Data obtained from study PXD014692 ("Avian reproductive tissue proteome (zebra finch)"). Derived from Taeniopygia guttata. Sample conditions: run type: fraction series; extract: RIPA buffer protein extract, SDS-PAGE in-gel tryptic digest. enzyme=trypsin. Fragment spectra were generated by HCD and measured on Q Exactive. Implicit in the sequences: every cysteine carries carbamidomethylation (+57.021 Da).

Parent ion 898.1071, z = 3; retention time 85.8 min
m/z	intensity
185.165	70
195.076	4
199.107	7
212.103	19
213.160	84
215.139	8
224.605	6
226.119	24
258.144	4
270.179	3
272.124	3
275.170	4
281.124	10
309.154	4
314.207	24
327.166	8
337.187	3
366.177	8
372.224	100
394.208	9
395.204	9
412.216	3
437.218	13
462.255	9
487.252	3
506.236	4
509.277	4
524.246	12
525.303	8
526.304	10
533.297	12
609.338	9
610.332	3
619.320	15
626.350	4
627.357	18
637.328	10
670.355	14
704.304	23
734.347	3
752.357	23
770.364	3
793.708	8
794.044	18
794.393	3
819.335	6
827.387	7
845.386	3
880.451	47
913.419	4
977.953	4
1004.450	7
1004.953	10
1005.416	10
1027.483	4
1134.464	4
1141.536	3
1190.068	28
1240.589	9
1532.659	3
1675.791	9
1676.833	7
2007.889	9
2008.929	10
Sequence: VLTPTQVQHRPTSIEWDGCDPQK
Probability correct: 0.99
Mods: only the fixed ones
Elemental formula: C116H182N34O38S
Bond coverage: 12 of 22
Precursor neutral mass: 2691.299 Da
Interpreted peaks: y2 at 275.17, y3 at 372.22, y4 at 487.25, y6 at 704.30, y7 at 819.34, y8 at 1005.42, y9 at 1134.46, y13 at 1532.66, y15^2 at 913.42, y19^2 at 1141.54, y20^2 at 1190.07, y20^3 at 793.71, y21^2 at 1240.59, b2 at 213.16, b3 at 314.21, y2-17 at 258.14, a2 at 185.17, int(TP) at 199.11, int(LT) at 215.14, int(PQ) at 226.12, int(PTQ-18) at 309.15, int(PTQ) at 327.17, y20^3+i at 794.04